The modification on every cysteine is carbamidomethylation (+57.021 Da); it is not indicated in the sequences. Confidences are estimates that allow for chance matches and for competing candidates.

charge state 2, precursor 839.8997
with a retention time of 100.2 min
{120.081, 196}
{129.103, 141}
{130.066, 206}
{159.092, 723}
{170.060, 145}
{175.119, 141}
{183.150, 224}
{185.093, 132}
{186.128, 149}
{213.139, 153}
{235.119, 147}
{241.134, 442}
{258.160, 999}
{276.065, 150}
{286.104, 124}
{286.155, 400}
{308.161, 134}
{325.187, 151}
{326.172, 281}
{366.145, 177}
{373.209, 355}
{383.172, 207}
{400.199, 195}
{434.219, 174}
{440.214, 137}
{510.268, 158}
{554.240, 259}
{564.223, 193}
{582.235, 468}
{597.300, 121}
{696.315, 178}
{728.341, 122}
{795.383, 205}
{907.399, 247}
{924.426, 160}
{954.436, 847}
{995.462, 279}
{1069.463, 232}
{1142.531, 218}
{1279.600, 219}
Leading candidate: WVNPIDPEMSHPSGL
Est. probability: 99%
Alternatives: none in contention
Molecular formula: C75H111N19O23S
Cleavages seen: 8 of 14
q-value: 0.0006
Observed mass: 1677.785 Da
Peptide ends: one end was not made by the enzyme
Identified fragments: 159.092 = Imm-W | 185.093 = int PS | 235.119 = int HP | 258.160 = a2 | 286.155 = b2 | 325.187 = int NPI | 326.172 = int PID | 373.209 = y4 | 383.172 = b3-17 | 400.199 = b3 | 440.214 = int NPID | 510.268 = y5 | 582.235 = int PEMSH | 597.300 = y6 | 728.341 = y7 | 954.436 = y9 | 1069.463 = y10 | 1279.600 = y12

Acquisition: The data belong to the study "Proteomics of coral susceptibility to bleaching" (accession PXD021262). Experimental condition: organism: Montipora capitata; material: coral tissue and skeletal matrix. The proteins had been digested by trypsin. Spectra were recorded on Q Exactive using HCD fragmentation.